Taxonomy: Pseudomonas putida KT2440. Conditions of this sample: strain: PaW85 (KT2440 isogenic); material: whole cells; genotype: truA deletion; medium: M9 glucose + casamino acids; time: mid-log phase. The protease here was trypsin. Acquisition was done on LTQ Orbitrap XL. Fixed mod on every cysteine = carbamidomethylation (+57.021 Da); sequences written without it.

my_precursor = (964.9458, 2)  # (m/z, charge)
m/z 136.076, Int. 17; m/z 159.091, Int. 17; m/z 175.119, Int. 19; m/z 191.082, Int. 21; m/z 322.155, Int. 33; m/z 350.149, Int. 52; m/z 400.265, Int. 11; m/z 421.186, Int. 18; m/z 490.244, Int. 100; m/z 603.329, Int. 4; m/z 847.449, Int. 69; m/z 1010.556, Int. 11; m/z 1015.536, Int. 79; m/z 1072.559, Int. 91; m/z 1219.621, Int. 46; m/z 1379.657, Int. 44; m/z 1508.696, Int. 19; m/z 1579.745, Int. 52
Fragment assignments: 175.119 [y1 +R], 490.244 [y4 +PMS], 603.329 [y5 +L], 847.449 [y7 +PF], 1015.536 [y9 +PA], 1072.559 [y10 +G], 1219.621 [y11 +F], 1379.657 [y12 +C], 1508.696 [y13 +E], 1579.745 [y14 +A], 350.149 [b2 +YW], 421.186 [b3 +A], 322.155 [a2], 136.076 [imm(Y)], 159.091 [imm(W)]
Plausible peptides:
#1 YWAECFGPAPFLPMSR	99%
Modified residues: only the fixed ones
Share of listed intensity explained: 94%
Bond coverage: 10 of 15
Species: Pseudomonas putida